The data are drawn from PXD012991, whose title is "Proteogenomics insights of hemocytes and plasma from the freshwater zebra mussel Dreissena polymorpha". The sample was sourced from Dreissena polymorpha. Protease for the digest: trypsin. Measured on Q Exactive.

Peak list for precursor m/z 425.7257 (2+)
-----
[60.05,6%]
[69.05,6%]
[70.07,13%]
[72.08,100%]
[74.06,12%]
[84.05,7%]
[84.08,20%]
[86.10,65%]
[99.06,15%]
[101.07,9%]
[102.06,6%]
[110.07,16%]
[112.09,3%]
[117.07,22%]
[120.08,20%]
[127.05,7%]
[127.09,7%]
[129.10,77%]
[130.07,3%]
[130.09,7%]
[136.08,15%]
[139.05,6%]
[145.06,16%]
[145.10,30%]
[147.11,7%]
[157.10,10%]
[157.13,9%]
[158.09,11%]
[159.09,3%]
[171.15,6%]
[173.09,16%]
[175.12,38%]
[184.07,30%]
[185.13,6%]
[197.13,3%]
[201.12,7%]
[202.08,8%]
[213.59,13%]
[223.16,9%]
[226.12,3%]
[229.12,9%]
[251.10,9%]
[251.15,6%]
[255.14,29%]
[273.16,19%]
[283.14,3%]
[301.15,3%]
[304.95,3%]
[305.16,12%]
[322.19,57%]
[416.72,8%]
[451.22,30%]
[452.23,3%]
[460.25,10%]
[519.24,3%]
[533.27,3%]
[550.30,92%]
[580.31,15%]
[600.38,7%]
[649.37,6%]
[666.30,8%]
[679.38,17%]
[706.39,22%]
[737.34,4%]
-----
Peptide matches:
- GSGVVEFR (high)
Modifications: none
Molecular formula: C37H59N11O12
Mass error: +2.8 ppm
Backbone bonds with an ion: 5 of 7
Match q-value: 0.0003
Organism: Dreissena polymorpha
Peaks accounted for: 60.05: imm S, 72.08: imm V, 84.05: imm E-H2O, 102.06: imm E, 112.09: imm R-NH3, 117.07: a2, 120.08: imm F, 127.05: b2-H2O, 129.10: int(GV-CO), 145.06: b2, 157.10: int(GV), 158.09: y1-NH3, 175.12: y1, 184.07: b3-H2O, 201.12: int(VE-CO), 202.08: b3, 229.12: int(VE), 273.16: a4, 283.14: b4-H2O, 301.15: b4, 305.16: y2-NH3, 322.19: y2, 416.72: precursor-H2O^2, 533.27: y4-NH3, 550.30: y4, 649.37: y5, 706.39: y6